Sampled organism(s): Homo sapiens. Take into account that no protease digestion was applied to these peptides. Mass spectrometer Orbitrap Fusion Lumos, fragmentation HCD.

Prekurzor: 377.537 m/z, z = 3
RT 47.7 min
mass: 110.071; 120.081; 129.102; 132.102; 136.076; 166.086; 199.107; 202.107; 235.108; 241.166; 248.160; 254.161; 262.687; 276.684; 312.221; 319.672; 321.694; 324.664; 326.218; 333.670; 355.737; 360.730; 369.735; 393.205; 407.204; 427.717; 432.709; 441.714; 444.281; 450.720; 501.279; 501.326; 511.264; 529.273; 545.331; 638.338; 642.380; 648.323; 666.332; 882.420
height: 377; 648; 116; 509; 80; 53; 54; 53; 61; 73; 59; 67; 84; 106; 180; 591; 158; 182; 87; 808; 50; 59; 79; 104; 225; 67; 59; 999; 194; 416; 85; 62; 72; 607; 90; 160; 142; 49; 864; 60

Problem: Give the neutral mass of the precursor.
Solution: First m/z − 1.00728, then × 3: 1129.589 Da.

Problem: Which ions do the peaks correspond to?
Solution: 132.102 [y1+ +L], 254.161 [b2+ +RP], 529.273 [b5+ +STS], 666.332 [b6+ +H], 333.670 [b6++], 407.204 [b7++ +F], 450.720 [b8++ +S], 511.264 [b5-H2O+], 648.323 [b6-H2O+], 324.664 [b6-H2O++], 882.420 [b8-H2O+], 441.714 [b8-H2O++], 501.279 [a5+], 638.338 [a6+], 235.108 [int(FS)], 110.071 [immonium H], 120.081 [immonium F]

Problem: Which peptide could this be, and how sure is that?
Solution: RPSTSHFSVL (prob. 0.99)

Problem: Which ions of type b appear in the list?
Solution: b2, b5, b6, b7 and b8.

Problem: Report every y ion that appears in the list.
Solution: y1.